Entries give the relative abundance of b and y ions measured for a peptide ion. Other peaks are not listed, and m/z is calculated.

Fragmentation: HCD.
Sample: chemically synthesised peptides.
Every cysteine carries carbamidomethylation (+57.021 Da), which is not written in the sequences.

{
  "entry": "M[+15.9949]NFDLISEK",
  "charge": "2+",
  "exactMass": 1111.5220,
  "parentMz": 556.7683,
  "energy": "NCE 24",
  "mzs": [147.113, 262.086, 276.155, 363.187, 409.154, 426.229, 476.271, 524.181, 589.356, 637.265, 704.383, 750.349, 837.381, 851.451, 965.494],
  "intensities": [21, 59, 12, 100, 24, 2, 32, 13, 29, 12, 80, 12, 2, 94, 33],
  "assignment": ["y1", "b2", "y2", "y3", "b3", "y7++", "y4", "b4", "y5", "b5", "y6", "b6", "b7", "y7", "y8"]
}

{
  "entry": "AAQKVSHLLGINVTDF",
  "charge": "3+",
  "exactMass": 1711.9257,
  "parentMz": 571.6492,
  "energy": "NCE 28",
  "mzs": [143.081, 166.086, 271.140, 281.113, 361.701, 382.161, 399.235, 418.243, 474.785, 498.303, 503.296, 559.838, 585.336, 616.859, 666.393, 716.917, 722.394, 774.431, 835.478, 948.562, 1005.584, 1118.668, 1232.711],
  "intensities": [3, 62, 4, 52, 2, 6, 2, 4, 4, 4, 17, 21, 2, 100, 41, 13, 4, 31, 5, 9, 2, 8, 1],
  "assignment": ["b2", "y1", "b3", "y2", "b7++", "y3", "b4", "b8++", "b9++", "b5", "b10++", "b11++", "b6", "b12++", "b13++", "b14++", "b7", "b15++", "b8", "b9", "b10", "b11", "b12"]
}

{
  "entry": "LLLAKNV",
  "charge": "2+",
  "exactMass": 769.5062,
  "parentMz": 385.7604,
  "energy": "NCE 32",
  "mzs": [118.086, 227.175, 232.129, 340.259, 360.224, 431.261, 544.345, 657.429],
  "intensities": [22, 95, 37, 5, 100, 68, 69, 17],
  "assignment": ["y1", "b2", "y2", "b3", "y3", "y4", "y5", "y6"]
}

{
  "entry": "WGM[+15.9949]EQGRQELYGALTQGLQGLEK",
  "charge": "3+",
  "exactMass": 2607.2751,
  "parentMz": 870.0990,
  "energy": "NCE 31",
  "mzs": [147.113, 244.108, 276.155, 389.239, 391.143, 431.187, 436.745, 446.261, 487.269, 495.217, 520.186, 559.738, 574.320, 616.280, 648.245, 687.404, 697.812, 726.322, 744.425, 761.841, 818.383, 868.907, 872.484, 961.447, 973.531, 981.026, 1017.989, 1045.055, 1086.615, 1109.577, 1118.468, 1157.652, 1211.605, 1214.674, 1231.552, 1377.737, 1394.616, 1451.637, 1490.821, 1522.674, 1635.758],
  "intensities": [12, 5, 17, 5, 12, 3, 3, 50, 6, 5, 5, 42, 24, 30, 3, 15, 7, 18, 85, 21, 5, 4, 40, 5, 100, 8, 3, 6, 37, 7, 16, 15, 12, 42, 19, 18, 9, 7, 4, 8, 3],
  "assignment": ["y1", "b2", "y2", "y3", "b3", "b7++", "y8++", "y4", "y9++", "b8++", "b4", "b9++", "y5", "b10++", "b5", "y6", "b11++", "b12++", "y7", "b13++", "b14++", "b15++", "y8", "b17++", "y9", "y18++", "b18++", "y19++", "y10", "y20++", "b9", "y11", "y22++", "y12", "b10", "y13", "b11", "b12", "y14", "b13", "b14"]
}

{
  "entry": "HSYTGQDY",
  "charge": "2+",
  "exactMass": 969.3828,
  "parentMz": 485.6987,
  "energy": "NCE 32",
  "mzs": [182.081, 225.098, 297.108, 388.162, 489.209, 546.231, 674.289, 789.316],
  "intensities": [95, 100, 34, 78, 31, 22, 16, 24],
  "assignment": ["y1", "b2", "y2", "b3", "b4", "b5", "b6", "b7"]
}

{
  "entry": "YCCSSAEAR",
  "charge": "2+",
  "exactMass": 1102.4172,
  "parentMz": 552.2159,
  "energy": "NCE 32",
  "mzs": [175.119, 246.156, 324.101, 446.236, 470.684, 533.268, 620.300, 780.331, 940.361],
  "intensities": [5, 16, 23, 7, 15, 13, 41, 100, 17],
  "assignment": ["y1", "y2", "b2", "y4", "y8++", "y5", "y6", "y7", "y8"]
}

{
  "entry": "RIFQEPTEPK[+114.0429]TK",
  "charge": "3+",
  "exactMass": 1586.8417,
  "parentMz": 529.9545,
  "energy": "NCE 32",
  "mzs": [147.113, 248.160, 270.192, 273.163, 294.179, 337.685, 417.261, 457.751, 490.298, 545.319, 587.351, 674.362, 716.394, 817.441, 872.462, 914.494, 1001.505],
  "intensities": [12, 4, 10, 5, 13, 3, 29, 17, 10, 52, 100, 92, 11, 20, 8, 28, 7],
  "assignment": ["y1", "y2", "b2", "b4++", "y4++", "b5++", "b3", "y7++", "y3", "b4", "y4", "b5", "y5", "y6", "b7", "y7", "b8"]
}

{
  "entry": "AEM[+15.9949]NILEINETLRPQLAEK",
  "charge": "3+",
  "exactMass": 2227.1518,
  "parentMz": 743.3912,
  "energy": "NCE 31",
  "mzs": [147.113, 201.087, 276.155, 347.193, 348.122, 460.277, 462.165, 528.314, 575.249, 592.835, 649.857, 685.388, 706.399, 770.920, 827.462, 841.489, 884.004, 930.460, 941.026, 954.573, 1014.543, 1055.621, 1184.663, 1298.706, 1411.790, 1540.833, 1653.917],
  "intensities": [10, 10, 5, 4, 9, 3, 9, 2, 8, 2, 12, 10, 24, 36, 100, 3, 17, 2, 20, 3, 7, 5, 3, 8, 4, 2, 1],
  "assignment": ["y1", "b2", "y2", "y3", "b3", "y4", "b4", "y9++", "b5", "y10++", "y11++", "y6", "y12++", "y13++", "y14++", "y7", "y15++", "b8", "y16++", "y8", "y17++", "y9", "y10", "y11", "y12", "y13", "y14"]
}

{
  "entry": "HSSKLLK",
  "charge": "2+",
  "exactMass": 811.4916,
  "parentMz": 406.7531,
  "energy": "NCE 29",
  "mzs": [147.113, 225.098, 260.197, 277.158, 312.130, 333.700, 373.281, 440.225, 553.309, 588.408, 666.393, 675.440],
  "intensities": [100, 50, 32, 12, 6, 21, 14, 23, 27, 22, 37, 71],
  "assignment": ["y1", "b2", "y2", "b5++", "b3", "b6++", "y3", "b4", "b5", "y5", "b6", "y6"]
}

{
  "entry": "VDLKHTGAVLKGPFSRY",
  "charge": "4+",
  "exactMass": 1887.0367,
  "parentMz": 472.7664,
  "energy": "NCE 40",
  "mzs": [182.081, 215.103, 335.171, 338.182, 363.682, 411.727, 425.214, 427.730, 461.261, 478.261, 484.272, 520.960, 569.324, 572.283, 593.341, 597.835, 648.359, 669.336, 716.888, 726.357, 822.447, 854.452, 921.515, 967.536, 1066.604, 1194.663, 1295.711],
  "intensities": [3, 10, 18, 3, 2, 4, 16, 12, 1, 3, 3, 1, 1, 30, 1, 3, 5, 33, 5, 100, 9, 26, 1, 10, 2, 4, 3],
  "assignment": ["y1", "b2", "y5++", "y2", "y6++", "b8++", "y3", "y7++", "b9++", "y13+++", "y8++", "y14+++", "y10++", "y4", "b5", "y11++", "y12++", "y5", "y13++", "y6", "b8", "y7", "b9", "y8", "y9", "y11", "y12"]
}

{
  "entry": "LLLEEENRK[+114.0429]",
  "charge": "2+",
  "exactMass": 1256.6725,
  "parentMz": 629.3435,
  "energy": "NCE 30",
  "mzs": [227.175, 261.156, 340.259, 395.196, 417.257, 459.717, 469.302, 516.259, 531.300, 572.801, 660.342, 789.385, 918.428, 997.531, 1031.512, 1144.596],
  "intensities": [67, 4, 9, 3, 4, 3, 3, 20, 18, 8, 26, 64, 86, 3, 100, 8],
  "assignment": ["b2", "y1", "b3", "y5++", "y2", "y6++", "b4", "y7++", "y3", "y8++", "y4", "y5", "y6", "b8", "y7", "y8"]
}

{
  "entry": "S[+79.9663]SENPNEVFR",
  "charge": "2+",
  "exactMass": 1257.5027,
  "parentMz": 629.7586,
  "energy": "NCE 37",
  "mzs": [175.119, 255.038, 322.187, 381.201, 384.080, 421.256, 550.298, 664.341, 761.394, 875.437, 1004.480, 1091.512],
  "intensities": [23, 1, 16, 10, 3, 13, 11, 14, 100, 64, 4, 2],
  "assignment": ["y1", "b2", "y2", "y6++", "b3", "y3", "y4", "y5", "y6", "y7", "y8", "y9"]
}

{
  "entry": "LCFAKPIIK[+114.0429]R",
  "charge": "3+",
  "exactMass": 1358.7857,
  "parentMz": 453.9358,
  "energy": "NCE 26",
  "mzs": [175.119, 274.122, 370.742, 417.257, 421.190, 434.790, 470.309, 492.228, 530.341, 543.843, 623.858, 643.425, 717.375, 740.478, 830.459, 868.573, 939.610],
  "intensities": [3, 26, 13, 9, 3, 14, 8, 2, 14, 89, 100, 4, 2, 63, 3, 2, 4],
  "assignment": ["y1", "b2", "y5++", "y2", "b3", "y6++", "y7++", "b4", "y3", "y8++", "y9++", "y4", "b6", "y5", "b7", "y6", "y7"]
}